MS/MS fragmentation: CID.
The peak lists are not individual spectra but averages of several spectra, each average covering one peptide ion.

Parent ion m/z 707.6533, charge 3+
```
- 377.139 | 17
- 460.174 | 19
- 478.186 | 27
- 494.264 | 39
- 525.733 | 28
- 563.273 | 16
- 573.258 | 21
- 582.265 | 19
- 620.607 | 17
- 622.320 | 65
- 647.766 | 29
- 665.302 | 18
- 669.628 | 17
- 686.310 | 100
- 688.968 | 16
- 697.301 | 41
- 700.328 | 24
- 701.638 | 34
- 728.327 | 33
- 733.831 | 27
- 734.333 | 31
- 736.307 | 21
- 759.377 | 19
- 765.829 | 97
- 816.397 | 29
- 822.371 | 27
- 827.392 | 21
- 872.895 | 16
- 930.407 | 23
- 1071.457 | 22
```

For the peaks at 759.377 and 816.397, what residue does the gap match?
The gap is 57.020, which matches glycine (G), residue mass 57.021.

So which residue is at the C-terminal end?
The residue is arginine (R).

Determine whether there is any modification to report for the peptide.
Yes. To report: oxidation on M12.

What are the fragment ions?
b4: 377.139
b5-H2O: 460.174
b5: 478.186
y4: 494.264
y9 2+: 525.733
b6-H2O: 573.258
y16 3+: 620.607
y5: 622.320
y11 2+: 647.766
y12-CH4SO 2+: 665.302
y17 3+: 669.628
p-CH4SO 3+: 686.310
y12 2+: 697.301
a7: 700.328
p-H2O 3+: 701.638
b7: 728.327
y13-CH4SO 2+: 733.831
y13-CH4SO 2+ M+1: 734.333
y6: 759.377
y13 2+: 765.829
y7: 816.397
y14 2+: 822.371
b8: 827.392
y15 2+: 872.895
y16 2+: 930.407
b10: 1071.457

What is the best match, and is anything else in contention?
GGFDTIHVEDSM(ox)GHQFATR (prob. 0.99)